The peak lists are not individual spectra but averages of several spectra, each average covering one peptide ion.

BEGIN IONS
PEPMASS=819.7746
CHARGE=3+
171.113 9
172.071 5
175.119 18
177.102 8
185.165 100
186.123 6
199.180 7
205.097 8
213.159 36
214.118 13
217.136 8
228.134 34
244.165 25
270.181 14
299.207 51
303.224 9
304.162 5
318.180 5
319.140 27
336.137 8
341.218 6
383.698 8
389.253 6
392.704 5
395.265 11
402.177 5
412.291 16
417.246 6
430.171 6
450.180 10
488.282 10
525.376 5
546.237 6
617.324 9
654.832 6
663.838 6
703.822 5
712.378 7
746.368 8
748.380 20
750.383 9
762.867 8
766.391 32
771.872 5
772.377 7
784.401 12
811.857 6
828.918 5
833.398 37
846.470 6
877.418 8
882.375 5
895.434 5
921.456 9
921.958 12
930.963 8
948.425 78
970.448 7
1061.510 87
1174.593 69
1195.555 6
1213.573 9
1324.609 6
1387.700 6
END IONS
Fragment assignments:
175.119,y1
214.118,internal-GGV
228.134,internal-LGG
270.181,internal-GVL
299.207,internal-KLG
304.162,y2
412.291,internal-IKLG
417.246,y3
488.282,y4
617.324,y5
746.368,y6
833.398,y7
948.425,y8
1061.510,y9
1174.593,y10
1387.700,y13
Possible identities:
1. MM[+15.9949]NPLIIKLGGVLLDSEEALER (low)
2. M[+15.9949]MNPLIIKLGGVLLDSEEALER (low)
The site of the modification is ambiguous.
Protein's organism: Escherichia coli

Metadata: The sample was sourced from Escherichia coli. Precursors were fragmented using HCD.